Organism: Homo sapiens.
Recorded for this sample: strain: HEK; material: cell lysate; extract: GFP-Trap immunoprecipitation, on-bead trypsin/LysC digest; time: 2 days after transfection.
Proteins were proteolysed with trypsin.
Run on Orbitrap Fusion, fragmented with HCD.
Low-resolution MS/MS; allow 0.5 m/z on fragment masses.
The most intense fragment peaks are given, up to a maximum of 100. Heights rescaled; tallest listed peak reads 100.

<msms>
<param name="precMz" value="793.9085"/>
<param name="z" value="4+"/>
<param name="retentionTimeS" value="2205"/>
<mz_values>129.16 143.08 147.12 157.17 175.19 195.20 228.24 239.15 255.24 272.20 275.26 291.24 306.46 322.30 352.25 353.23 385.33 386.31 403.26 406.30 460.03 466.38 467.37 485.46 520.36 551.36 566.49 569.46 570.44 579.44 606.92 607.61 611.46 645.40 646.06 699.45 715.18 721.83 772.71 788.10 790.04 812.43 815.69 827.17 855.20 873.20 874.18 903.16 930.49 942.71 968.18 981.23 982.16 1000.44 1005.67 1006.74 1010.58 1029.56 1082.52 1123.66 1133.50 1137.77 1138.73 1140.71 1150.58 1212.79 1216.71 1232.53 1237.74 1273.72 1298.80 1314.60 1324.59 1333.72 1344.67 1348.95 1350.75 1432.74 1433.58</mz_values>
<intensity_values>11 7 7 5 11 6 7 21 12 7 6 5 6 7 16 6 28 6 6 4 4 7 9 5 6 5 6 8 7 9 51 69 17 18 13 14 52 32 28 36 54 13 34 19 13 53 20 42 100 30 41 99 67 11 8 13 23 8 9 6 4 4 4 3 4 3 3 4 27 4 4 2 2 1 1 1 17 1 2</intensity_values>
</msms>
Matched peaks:
175.19  y1 +R
272.20  y2 +P
385.33  y3 +L
611.46  y5 +PE
306.46  y5++
406.30  y7++ +SL
1212.79  y11
606.92  y11++
715.18  y13++ +TD
772.71  y14++ +D
942.71  y17++ +PQD
903.16  y26+++
143.08  b2 +AA
467.37  b5 +APR
460.03  b10++
1133.50  b13 +ASG
645.40  b14++ +R
815.69  b17++ +PQD
873.20  b18++ +D
981.23  b20++ +TD
788.10  b24+++
855.20  b26+++ +SL
930.49  b28+++ +PE
968.18  b29+++ +L
1000.44  b30+++ +P
157.17  y1-H2O
255.24  y2-NH3
386.31  y3 M+1
Plausible peptides:
#1 AAAPRPPVSAASGRPQDDTDSSRASLPELPR | 90%
Elemental formula: C132H218N44O47
Monoisotopic mass: 3171.6021 Da
Share of listed intensity explained: 55%
Bond coverage: 13 of 30
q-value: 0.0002
Species: Homo sapiens
Order not fixed by the main ion series: A3-R5, P6-A10, A11-G13, P15-D17, T19-D20, S21-A24, S25-L26, P27-E28